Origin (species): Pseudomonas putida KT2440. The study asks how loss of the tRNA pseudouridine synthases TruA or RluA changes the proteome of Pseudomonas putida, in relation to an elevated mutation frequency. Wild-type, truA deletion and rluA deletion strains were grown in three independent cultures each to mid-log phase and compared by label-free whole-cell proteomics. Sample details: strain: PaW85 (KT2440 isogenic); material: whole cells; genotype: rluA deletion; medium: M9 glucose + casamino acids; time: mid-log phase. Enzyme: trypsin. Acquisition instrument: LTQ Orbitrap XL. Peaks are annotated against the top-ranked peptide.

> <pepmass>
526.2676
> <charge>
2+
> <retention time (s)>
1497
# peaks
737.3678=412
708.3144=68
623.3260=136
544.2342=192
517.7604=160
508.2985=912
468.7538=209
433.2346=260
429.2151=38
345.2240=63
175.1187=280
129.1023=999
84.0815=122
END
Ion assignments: y1 = 175.1187, y4 = 508.2985, y5 = 623.3260, y6 = 737.3678, y7++ = 433.2346, y8++ = 468.7538, b5 = 544.2342, immonium K-NH3 = 84.0815
Proposed sequence: DAKNDPVHR
ID confidence: 99%
Could also be: none found
Chemical formula: C43H70N16O15
Backbone bonds with an ion: 6 of 8
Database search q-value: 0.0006
Source protein: GST N-terminal domain-containing protein (PP_1822, Q88LV5)
Residues: 72-80
Species: Pseudomonas putida
Stretches of unproven order: P6-H8